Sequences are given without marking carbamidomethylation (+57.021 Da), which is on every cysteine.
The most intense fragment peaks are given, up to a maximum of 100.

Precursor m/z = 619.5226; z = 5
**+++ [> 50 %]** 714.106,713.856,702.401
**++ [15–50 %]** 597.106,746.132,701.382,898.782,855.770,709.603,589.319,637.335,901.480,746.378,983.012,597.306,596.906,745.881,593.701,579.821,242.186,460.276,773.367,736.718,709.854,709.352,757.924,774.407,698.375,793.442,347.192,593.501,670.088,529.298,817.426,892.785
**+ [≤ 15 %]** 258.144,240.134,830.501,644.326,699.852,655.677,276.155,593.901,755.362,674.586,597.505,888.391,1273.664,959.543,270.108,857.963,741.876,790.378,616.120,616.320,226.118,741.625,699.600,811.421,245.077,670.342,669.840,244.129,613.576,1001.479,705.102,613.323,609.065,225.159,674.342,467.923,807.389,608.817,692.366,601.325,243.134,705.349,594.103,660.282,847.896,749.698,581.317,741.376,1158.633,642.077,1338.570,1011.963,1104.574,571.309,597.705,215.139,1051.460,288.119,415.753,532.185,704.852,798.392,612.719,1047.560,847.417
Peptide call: LKGTEDELDKYSEALKDAQEKLELAEK
How sure: firm
Mods: none | Monoisotopic mass: 3092.5765 Da | Precursor error: +0.0 ppm | Matched intensity: 55% | Backbone bonds with an ion: 23 of 26 | Neutral mass: 3092.577 Da
Annotated peaks:
215.139 int(EL-CO)
225.159 b2-NH3
242.186 b2
243.134 int(EL)
244.129 int(DK)
245.077 int(ED)
258.144 y2-H2O
270.108 int(GTE-H2O)
276.155 y2
288.119 int(GTE)
347.192 y3
415.753 y7++
460.276 y4
467.923 y12+++
529.298 b5
571.309 y5-H2O
579.821 y10++
589.319 y5
596.906 y26^5
597.106 y26^5 isotope
597.306 y26^5 2nd isotope
597.505 y26^5 3rd isotope
601.325 y16+++
616.120 p-NH3^5
616.320 p-NH3^5 isotope
637.335 y11++
644.326 b6
655.677 y17+++
698.375 y18+++
701.382 y12++
702.401 y6
736.718 y19+++
755.362 b20+++
757.924 y13++
773.367 b7
774.407 y20+++
790.378 b14++
793.442 y14++
817.426 y21+++
830.501 y7
855.770 y22+++
857.963 y15++
898.782 y23+++
901.480 y16++
959.543 y8
983.012 y17++
1001.479 b9
1104.574 y19++
1158.633 y10
1273.664 y11

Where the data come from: This one is from Homo sapiens. Experimental condition: material: saphenous vein tissue; clinical group: varicose vein; extract: 4 M guanidine hydrochloride extract. Proteolysis was carried out with trypsin. The technique used to fragment the peptides was HCD.